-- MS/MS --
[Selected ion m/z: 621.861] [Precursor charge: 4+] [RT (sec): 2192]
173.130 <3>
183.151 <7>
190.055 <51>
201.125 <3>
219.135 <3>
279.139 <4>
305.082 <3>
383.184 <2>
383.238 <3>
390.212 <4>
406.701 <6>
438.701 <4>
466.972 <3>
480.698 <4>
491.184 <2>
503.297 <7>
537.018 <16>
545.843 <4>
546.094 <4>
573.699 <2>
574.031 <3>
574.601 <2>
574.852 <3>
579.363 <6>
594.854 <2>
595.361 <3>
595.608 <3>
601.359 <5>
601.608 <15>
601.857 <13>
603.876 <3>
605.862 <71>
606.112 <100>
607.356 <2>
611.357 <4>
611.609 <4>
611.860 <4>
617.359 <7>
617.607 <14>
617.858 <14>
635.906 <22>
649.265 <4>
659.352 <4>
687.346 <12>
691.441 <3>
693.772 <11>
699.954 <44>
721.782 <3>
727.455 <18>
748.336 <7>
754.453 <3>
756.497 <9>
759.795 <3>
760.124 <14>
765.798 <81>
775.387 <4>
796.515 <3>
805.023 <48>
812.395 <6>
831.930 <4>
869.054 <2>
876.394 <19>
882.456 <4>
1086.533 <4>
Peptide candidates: {"[Acetyl]-M[Oxidation]DTSRVQPIKLARVTKVLGRTG": "confident, 99%"}
PTMs: acetylation on the N-terminus and oxidation on M1
Explained intensity: 80%
Bonds covered: 12 of 21
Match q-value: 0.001
Organism: Homo sapiens
Observed mass: 2483.415 Da
Order not shown by the fragments: S4-R5, A12-V17, G19-G22
Assigned peaks: VT-CO internal 173.130 | b1 190.055 | VT internal 201.125 | b2 305.082 | y4 390.212 | b7++ 438.701 | y13+++ 466.972 | y5 503.297 | y15+++ 537.018 | y20++++ 545.843 | y20++++ isotope 546.094 | y21++++ 574.601 | y21++++ isotope 574.852 | y11++ 579.363 | parent-CH4SO++++ 605.862 | parent-CH4SO++++ isotope 606.112 | parent-H2O++++ 617.359 | parent-NH3++++ 617.607 | parent-NH3++++ isotope 617.858 | y12++ 635.906 | b5 649.265 | y13-NH3++ 691.441 | y19+++ 693.772 | y13++ 699.954 | y20+++ 727.455 | b6 748.336 | y14++ 756.497 | y21+++ 765.798 | y15-NH3++ 796.515 | y15++ 805.023 | b7-CH4SO 812.395 | y16++ 869.054 | b7 876.394 | b9 1086.533

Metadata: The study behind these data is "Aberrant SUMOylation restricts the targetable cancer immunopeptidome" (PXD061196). The sample material stems from Homo sapiens. The study asks how aberrant SUMOylation shapes the HLA class-I immunopeptidome of lymphoma and other cancer cells. A panel of lymphoma cell lines was profiled by HLA-I ligandomics, and selected lines were treated with the SUMOylation inhibitor subasumstat (TAK-981), IFN-gamma or both. This deposit holds a single HLA class-I ligand run from one untreated panel cell line. Proteolytic digestion was not part of the sample preparation. Fragmentation was carried out by HCD, with Q Exactive as the instrument.